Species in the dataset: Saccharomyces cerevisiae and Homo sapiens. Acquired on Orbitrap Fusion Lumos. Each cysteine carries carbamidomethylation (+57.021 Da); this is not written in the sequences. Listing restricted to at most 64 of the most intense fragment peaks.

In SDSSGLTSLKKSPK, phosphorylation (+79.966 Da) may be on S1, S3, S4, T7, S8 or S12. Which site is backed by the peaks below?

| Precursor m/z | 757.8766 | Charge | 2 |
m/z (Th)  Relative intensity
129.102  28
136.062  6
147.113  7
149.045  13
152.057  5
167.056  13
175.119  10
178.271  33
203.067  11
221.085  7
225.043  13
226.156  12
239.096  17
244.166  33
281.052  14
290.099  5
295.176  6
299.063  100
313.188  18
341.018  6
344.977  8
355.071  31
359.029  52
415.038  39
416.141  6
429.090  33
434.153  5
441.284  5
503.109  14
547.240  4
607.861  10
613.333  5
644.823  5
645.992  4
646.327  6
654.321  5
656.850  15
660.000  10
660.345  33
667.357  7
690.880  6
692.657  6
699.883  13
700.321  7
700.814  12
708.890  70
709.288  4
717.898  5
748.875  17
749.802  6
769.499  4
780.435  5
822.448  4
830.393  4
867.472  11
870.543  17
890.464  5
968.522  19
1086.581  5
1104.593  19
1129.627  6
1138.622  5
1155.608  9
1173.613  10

y5 at 667.357, y6 at 780.435 and b11 at 1104.593 can be matched with the modification on S12, but not with it on S8. The fragment evidence, y5 at 667.357, y7 at 867.472 and b11 at 1104.593, agrees with S12 but not with T7. Supporting ion data: y7 at 867.472, y8 at 968.522 and b11 at 1104.593. Fit: S12, not S4. With the modification at S12, the peptide reads SDSSGLTSLKKS(+79.97)PK.

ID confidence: 0.99
Peaks accounted for: 708.89 = precursor-98^2, 244.17 = y2, 129.10 = y1-18, 1104.59 = b11, 968.52 = y8, 313.19 = y3-98, 748.88 = precursor-18^2, 870.54 = y8-98, 656.85 = y12^2, 226.16 = y2-18, 867.47 = y7, 203.07 = b2, 607.86 = y12-98^2, 1173.61 = b12-98, 147.11 = y1, 667.36 = y5, 416.14 = b5-18, 1138.62 = y10, 441.28 = y4-98, 434.15 = b5, 613.33 = y11^2, 1086.58 = b11-18, 780.44 = y6, 290.10 = b3, 547.24 = b6, 769.50 = y7-98, 830.39 = b9-18